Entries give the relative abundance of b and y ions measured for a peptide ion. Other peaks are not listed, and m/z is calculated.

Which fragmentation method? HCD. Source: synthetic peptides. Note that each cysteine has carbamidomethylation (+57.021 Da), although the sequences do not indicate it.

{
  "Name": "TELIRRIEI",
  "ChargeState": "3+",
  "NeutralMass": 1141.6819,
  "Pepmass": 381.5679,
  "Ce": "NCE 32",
  "peaks": [[132.102,120,"y1"],[231.098,90,"b2"],[343.719,100,"y5++"],[400.261,1000,"y6++"],[456.803,860,"y7++"],[521.324,940,"y8++"],[530.330,50,"y4"]]
}

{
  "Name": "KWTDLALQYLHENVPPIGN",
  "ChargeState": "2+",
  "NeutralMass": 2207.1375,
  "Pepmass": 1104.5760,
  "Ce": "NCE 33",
  "peaks": [[315.182,20,"b2"],[400.219,130,"y4"],[416.229,10,"b3"],[497.272,1000,"y5"],[531.256,30,"b4"],[596.340,10,"y6"],[644.340,30,"b5"],[685.367,20,"b11++"],[715.377,30,"b6"],[749.888,20,"b12++"],[806.910,50,"b13++"],[828.461,30,"b7"],[856.444,50,"b14++"],[904.970,20,"b15++"],[956.520,20,"b8"],[976.485,10,"y9"],[1119.583,20,"b9"],[1232.667,20,"b10"],[1369.726,10,"b11"]]
}

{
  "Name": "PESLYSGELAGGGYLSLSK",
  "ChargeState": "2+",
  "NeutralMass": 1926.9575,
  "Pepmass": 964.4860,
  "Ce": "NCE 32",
  "peaks": [[147.113,90,"y1"],[227.103,710,"b2"],[234.145,330,"y2"],[314.135,1000,"b3"],[347.229,170,"y3"],[427.219,450,"b4"],[434.261,420,"y4"],[547.345,200,"y5"],[590.282,200,"b5"],[677.314,80,"b6"],[710.408,70,"y6"],[734.336,40,"b7"],[751.380,10,"y15++"],[767.430,100,"y7"],[824.451,160,"y8"],[863.378,140,"b8"],[881.473,640,"y9"],[952.510,490,"y10"],[976.462,90,"b9"],[1047.499,70,"b10"],[1065.594,280,"y11"],[1194.636,80,"y12"],[1218.564,30,"b13"],[1251.658,320,"y13"],[1338.690,490,"y14"],[1381.627,10,"b14"],[1494.711,10,"b15"],[1501.753,190,"y15"],[1614.837,30,"y16"],[1701.869,40,"y17"]]
}

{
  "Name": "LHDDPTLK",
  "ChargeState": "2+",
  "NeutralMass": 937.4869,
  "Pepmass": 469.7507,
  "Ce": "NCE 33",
  "peaks": [[147.113,530,"y1"],[251.150,660,"b2"],[260.197,260,"y2"],[361.245,70,"y3"],[366.177,130,"b3"],[413.209,910,"y7++"],[458.297,1000,"y4"],[481.204,400,"b4"],[573.324,120,"y5"],[578.257,30,"b5"],[679.305,180,"b6"],[688.351,440,"y6"],[792.389,30,"b7"],[825.410,90,"y7"]]
}

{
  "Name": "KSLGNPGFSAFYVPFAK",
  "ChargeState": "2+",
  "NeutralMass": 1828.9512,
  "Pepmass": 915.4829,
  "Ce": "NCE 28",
  "peaks": [[147.113,50,"y1"],[216.134,10,"b2"],[218.150,130,"y2"],[329.218,20,"b3"],[365.218,40,"y3"],[386.240,30,"b4"],[462.271,1000,"y4"],[500.283,120,"b5"],[553.785,10,"b11++"],[561.340,100,"y5"],[597.336,30,"b6"],[635.317,50,"b12++"],[654.357,20,"b7"],[665.845,60,"y12++"],[684.851,30,"b13++"],[724.403,40,"y6"],[733.377,20,"b14++"],[801.425,50,"b8"],[851.435,40,"y16++"],[871.471,50,"y7"],[888.457,20,"b9"],[942.508,40,"y8"],[959.495,50,"b10"],[1029.540,80,"y9"],[1106.563,80,"b11"],[1176.609,30,"y10"],[1233.630,50,"y11"],[1269.626,110,"b12"],[1330.683,340,"y12"],[1368.695,500,"b13"],[1444.726,10,"y13"],[1501.747,40,"y14"],[1612.816,20,"b15"]]
}

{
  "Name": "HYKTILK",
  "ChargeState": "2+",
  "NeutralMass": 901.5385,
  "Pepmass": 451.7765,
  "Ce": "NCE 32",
  "peaks": [[147.113,1000,"y1"],[260.197,390,"y2"],[301.130,660,"b2"],[322.182,60,"b5++"],[373.281,50,"y3"],[378.724,60,"b6++"],[429.224,110,"b3"],[474.329,120,"y4"],[530.272,130,"b4"],[602.424,260,"y5"],[643.356,270,"b5"],[756.440,320,"b6"],[765.487,410,"y6"]]
}

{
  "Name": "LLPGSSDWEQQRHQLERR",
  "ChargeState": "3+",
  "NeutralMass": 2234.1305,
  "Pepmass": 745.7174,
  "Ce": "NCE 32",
  "peaks": [[166.114,10,"y2++"],[175.119,130,"y1"],[227.175,60,"b2"],[331.220,20,"y2"],[625.845,20,"y9++"],[670.341,1000,"b7"],[690.366,10,"y10++"],[783.406,120,"y11++"],[840.919,20,"y12++"],[884.435,30,"y13++"],[927.951,60,"y14++"],[956.462,90,"y15++"],[1004.988,280,"y16++"]]
}

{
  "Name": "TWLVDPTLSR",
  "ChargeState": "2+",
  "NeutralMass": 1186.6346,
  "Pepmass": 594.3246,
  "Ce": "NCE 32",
  "peaks": [[175.119,40,"y1"],[262.151,20,"y2"],[288.134,800,"b2"],[401.218,180,"b3"],[500.287,10,"b4"],[573.336,1000,"y5"],[688.362,310,"y6"],[787.431,400,"y7"],[900.515,660,"y8"]]
}

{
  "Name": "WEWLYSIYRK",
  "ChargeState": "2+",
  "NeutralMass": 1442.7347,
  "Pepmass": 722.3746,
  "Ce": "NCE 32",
  "peaks": [[147.113,20,"y1"],[303.214,40,"y2"],[316.129,770,"b2"],[415.232,30,"y6++"],[466.277,120,"y3"],[471.774,20,"y7++"],[502.208,300,"b3"],[564.814,180,"y8++"],[579.361,100,"y4"],[615.293,70,"b4"],[629.335,50,"y9++"],[666.393,490,"y5"],[778.356,10,"b5"],[829.457,1000,"y6"],[942.541,560,"y7"],[1128.620,700,"y8"],[1257.663,160,"y9"],[1297.636,10,"b9"]]
}

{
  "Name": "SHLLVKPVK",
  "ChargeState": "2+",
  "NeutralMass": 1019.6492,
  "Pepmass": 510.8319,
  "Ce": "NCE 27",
  "peaks": [[147.113,122,"y1"],[225.098,1000,"b2"],[338.182,488,"b3"],[343.234,244,"y3"],[437.779,73,"b8++"],[451.266,171,"b4"],[467.316,195,"y8++"],[471.329,122,"y4"],[550.335,146,"b5"],[570.397,171,"y5"],[678.430,24,"b6"],[683.481,390,"y6"],[796.565,659,"y7"],[874.551,73,"b8"]]
}

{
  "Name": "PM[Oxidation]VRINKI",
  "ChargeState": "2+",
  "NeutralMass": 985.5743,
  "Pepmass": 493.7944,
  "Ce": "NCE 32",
  "peaks": [[132.102,350,"y1"],[245.095,390,"b2"],[260.197,200,"y2"],[364.200,90,"b6++"],[371.750,80,"y6++"],[428.247,1000,"b7++"],[445.268,100,"y7++"],[500.265,130,"b4"],[613.349,120,"b5"],[643.425,180,"y5"],[727.392,400,"b6"],[742.493,440,"y6"],[855.487,100,"b7"]]
}